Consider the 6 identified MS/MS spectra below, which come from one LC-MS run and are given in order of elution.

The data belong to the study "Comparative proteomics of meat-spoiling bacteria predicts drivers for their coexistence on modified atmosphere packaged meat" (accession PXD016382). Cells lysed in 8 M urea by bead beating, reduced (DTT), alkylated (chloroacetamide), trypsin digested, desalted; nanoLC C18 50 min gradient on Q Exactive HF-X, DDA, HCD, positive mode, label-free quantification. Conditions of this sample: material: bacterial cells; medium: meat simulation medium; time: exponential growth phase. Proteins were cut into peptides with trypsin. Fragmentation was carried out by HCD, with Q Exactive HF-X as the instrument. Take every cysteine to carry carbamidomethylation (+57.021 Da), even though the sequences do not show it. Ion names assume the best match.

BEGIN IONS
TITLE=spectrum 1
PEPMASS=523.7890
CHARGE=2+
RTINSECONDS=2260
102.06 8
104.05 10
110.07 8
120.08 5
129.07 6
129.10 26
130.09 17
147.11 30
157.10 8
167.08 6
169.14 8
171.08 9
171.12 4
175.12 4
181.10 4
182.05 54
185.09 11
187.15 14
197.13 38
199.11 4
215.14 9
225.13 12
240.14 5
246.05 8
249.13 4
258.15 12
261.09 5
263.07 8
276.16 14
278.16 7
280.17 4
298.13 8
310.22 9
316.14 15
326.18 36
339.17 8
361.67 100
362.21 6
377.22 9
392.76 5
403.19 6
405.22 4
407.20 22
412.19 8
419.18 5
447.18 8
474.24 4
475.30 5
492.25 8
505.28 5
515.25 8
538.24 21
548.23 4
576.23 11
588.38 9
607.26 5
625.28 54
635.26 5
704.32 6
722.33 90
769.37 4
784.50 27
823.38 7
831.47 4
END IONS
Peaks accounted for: 147.11 y1 +K | 362.21 y3 +TN | 475.30 y4 +L | 588.38 y5 +L | 784.50 y7 +PV | 392.76 y7++ | 263.07 b2 +DM(ox) | 129.10 y1-H2O | 130.09 y1-NH3 | 104.05 immonium M
Sequences that fit:
- DM(ox)PVLLTNK, 90%
Formula: C45H79N11O15S; Mass error: +15.0 ppm; Matched intensity: 16%; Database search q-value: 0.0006

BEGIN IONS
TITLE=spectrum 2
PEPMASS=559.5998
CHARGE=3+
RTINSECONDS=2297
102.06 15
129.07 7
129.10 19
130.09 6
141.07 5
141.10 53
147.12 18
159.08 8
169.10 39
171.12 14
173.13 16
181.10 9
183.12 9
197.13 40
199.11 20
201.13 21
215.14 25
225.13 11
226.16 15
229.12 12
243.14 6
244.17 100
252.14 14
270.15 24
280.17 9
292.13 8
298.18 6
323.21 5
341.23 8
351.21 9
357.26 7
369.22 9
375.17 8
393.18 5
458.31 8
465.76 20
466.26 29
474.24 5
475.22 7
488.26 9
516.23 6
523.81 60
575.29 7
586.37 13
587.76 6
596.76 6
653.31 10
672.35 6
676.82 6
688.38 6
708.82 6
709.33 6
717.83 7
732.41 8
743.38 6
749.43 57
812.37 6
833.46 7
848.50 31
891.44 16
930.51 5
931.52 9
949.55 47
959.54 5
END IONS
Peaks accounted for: 147.12 y1 +K | 812.37 y7 | 475.22 y8++ +H | 596.76 y10++ +EN | 653.31 y11++ +L | 717.83 y12++ +E | 243.14 b2 +EI | 129.10 y1-H2O | 130.09 y1-NH3 | 201.13 y2-NH3 | 587.76 y10-H2O++ | 708.82 y12-H2O++ | 225.13 b2-H2O | 102.06 a1 | 215.14 a2
Sequences that fit:
- EIELENHFENM(ox)GAK, 90%
Formula: C71H109N19O26S; Mass error: +15.7 ppm; Matched intensity: 17%; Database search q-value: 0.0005
Likely co-fragmented peptide: APTVYQTIPK, charge 2, m/z 559.32; its peaks: 169.10 b2 | 244.17 y2 | 270.15 b3 | 357.26 y3 | 369.22 b4 | 458.31 y4 | 586.37 y5 | 749.43 y6 | 848.50 y7 | 949.55 y8

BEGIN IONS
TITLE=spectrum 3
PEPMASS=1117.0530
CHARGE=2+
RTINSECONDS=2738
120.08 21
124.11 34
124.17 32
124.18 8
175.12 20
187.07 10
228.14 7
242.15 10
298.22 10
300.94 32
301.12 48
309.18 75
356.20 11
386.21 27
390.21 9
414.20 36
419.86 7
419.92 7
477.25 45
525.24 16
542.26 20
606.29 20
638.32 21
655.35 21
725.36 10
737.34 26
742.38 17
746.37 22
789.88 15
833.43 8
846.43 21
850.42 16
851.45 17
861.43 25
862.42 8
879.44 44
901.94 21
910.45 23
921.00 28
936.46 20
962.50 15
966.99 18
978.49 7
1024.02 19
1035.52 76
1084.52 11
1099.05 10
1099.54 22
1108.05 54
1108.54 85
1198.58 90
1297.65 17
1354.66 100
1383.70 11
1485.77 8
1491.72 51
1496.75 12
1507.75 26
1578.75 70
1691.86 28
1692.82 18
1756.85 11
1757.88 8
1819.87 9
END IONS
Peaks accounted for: 175.12 y1 +R | 390.21 y3 +TN | 477.25 y4 +S | 606.29 y5 +E | 737.34 y6 +M | 850.42 y7 +L | 978.49 y8 +Q | 1198.58 y10 +YG | 1297.65 y11 +V | 1354.66 y12 +G | 1491.72 y13 +H | 746.37 y13++ | 1578.75 y14 +S | 789.88 y14++ | 1691.86 y15 +L | 846.43 y15++ | 910.45 y16++ +Q | 966.99 y17++ +I | 1024.02 y18++ +N | 187.07 b2 +GE | 301.12 b3 +N | 414.20 b4 +I | 542.26 b5 +Q | 655.35 b6 +L | 742.38 b7 +S | 879.44 b8 +H | 936.46 b9 +G | 1383.70 b13 | 1496.75 b14 +L | 1756.85 b16 +ME | 901.94 y16-NH3++ | 525.24 b5-NH3 | 638.32 b6-NH3 | 725.36 b7-NH3 | 861.43 b8-H2O | 862.42 b8-NH3 | 386.21 a4 | 851.45 a8 | 1108.05 p-H2O++ | 1108.54 p-NH3++ | 228.14 int(NI) | 242.15 int(IQ) | 356.20 int(NIQ)
Sequences that fit:
- GENIQLSHGVYGQLMESTNR, 99%
Formula: C93H149N29O33S; Mass error: +14.4 ppm; Matched intensity: 72%; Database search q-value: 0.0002

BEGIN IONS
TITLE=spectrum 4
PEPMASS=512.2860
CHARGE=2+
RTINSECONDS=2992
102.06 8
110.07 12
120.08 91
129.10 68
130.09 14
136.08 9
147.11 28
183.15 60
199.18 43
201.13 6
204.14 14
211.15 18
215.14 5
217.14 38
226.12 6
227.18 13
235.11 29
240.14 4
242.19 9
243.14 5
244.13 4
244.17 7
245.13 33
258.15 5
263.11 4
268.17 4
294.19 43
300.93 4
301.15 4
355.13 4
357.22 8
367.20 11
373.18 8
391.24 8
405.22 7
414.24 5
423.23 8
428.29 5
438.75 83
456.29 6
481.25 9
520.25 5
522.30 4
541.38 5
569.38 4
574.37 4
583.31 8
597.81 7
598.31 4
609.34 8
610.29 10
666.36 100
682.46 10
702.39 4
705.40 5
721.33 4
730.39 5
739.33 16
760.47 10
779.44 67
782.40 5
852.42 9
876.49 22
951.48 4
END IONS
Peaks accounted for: 147.11 y1 +K | 294.19 y2 +F | 423.23 y3 +E | 522.30 y4 +V | 609.34 y5 +S | 666.36 y6 +G | 779.44 y7 +I | 876.49 y8 +P | 438.75 y8++ | 245.13 b2 +FP | 730.39 b7 | 129.10 y1-H2O | 130.09 y1-NH3 | 405.22 y3-H2O | 217.14 a2 | 702.39 a7 | 183.15 int(PI-CO) | 211.15 int(PI) | 226.12 int(GSV-H2O) | 240.14 int(IGS-H2O) | 244.13 int(GSV) | 258.15 int(IGS) | 268.17 int(PIG) | 357.22 int(IGSV) | 102.06 immonium E | 120.08 immonium F
Sequences that fit:
- FPIGSVEFK, 99%
Formula: C50H74N10O13; Mass error: +13.4 ppm; Matched intensity: 69%; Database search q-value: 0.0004
Likely co-fragmented peptide: LILKDVLEENYGK, charge 3, m/z 511.96; its peaks: 204.14 y2 | 227.18 b2 | 367.20 y3 | 481.25 y4 | 610.29 y5 | 682.46 b6 | 739.33 y6 | 852.42 y7

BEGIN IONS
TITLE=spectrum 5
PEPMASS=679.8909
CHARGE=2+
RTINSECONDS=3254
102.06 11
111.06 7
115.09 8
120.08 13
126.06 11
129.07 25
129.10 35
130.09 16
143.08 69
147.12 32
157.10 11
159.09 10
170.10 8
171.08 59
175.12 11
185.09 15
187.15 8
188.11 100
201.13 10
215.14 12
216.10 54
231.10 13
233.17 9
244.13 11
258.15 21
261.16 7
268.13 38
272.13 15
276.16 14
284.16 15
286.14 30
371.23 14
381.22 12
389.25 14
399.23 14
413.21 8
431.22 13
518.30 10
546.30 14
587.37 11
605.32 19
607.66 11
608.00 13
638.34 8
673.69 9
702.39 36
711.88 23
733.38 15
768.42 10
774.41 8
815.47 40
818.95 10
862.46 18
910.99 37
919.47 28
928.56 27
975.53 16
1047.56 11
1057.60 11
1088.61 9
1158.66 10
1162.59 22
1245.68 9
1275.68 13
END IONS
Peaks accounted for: 175.12 y1 +R | 587.37 y5 | 702.39 y6 +D | 815.47 y7 +I | 928.56 y8 +L | 1057.60 y9 +E | 1158.66 y10 +T | 1245.68 y11 +S | 201.13 b2 +IS | 431.22 b4 +TE | 399.23 y7-H2O++ | 284.16 b3-H2O | 413.21 b4-H2O | 102.06 immonium E
Sequences that fit:
- ISTELIDEAVLR, 99%
Formula: C59H103N15O21; Mass error: +16.1 ppm; Matched intensity: 19%; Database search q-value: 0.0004

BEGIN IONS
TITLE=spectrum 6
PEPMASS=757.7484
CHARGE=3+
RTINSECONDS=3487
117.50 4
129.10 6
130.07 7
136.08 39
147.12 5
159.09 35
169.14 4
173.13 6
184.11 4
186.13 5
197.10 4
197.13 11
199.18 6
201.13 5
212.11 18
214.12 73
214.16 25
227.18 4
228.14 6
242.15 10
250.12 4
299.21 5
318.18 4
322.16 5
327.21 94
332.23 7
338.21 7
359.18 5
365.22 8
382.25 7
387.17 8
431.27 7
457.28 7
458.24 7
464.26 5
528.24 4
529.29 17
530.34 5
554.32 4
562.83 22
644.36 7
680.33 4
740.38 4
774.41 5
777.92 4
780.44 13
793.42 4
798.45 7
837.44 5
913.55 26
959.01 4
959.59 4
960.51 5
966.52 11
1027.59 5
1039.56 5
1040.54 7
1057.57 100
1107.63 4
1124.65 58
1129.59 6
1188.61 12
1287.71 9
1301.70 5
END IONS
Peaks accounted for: 147.12 y1 +K | 332.23 y3 +GK | 913.55 y8 | 457.28 y8++ | 1027.59 y9 +N | 1124.65 y10 +P | 562.83 y10++ | 1287.71 y11 +Y | 644.36 y11++ | 837.44 y14++ +AEW | 959.01 y17++ +SGV | 242.15 b2 +QI | 798.45 b8 | 129.10 y1-H2O | 1107.63 y10-NH3 | 554.32 y10-NH3++ | 338.21 b3-NH3 | 780.44 b8-H2O | 966.52 b9-H2O | 1129.59 b10-H2O | 214.16 a2 | 228.14 int(GVA) | 299.21 int(IGK) | 387.17 int(AEW) | 680.33 int(PNPEEL) | 136.08 immonium Y | 159.09 immonium W
Sequences that fit:
- QILSGVAEWYPNPEELIGKK, 99%
Formula: C105H163N25O31; Mass error: +12.6 ppm; Matched intensity: 42%; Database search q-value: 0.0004
Likely co-fragmented peptide: VNLMPSVEDVLNGK, charge 2, m/z 757.91; its peaks: 214.12 b2 | 318.18 y3 | 327.21 b3 | 431.27 y4 | 530.34 y5 | 774.41 y7 | 960.51 y9 | 1057.57 y10 | 1188.61 y11 | 1301.70 y12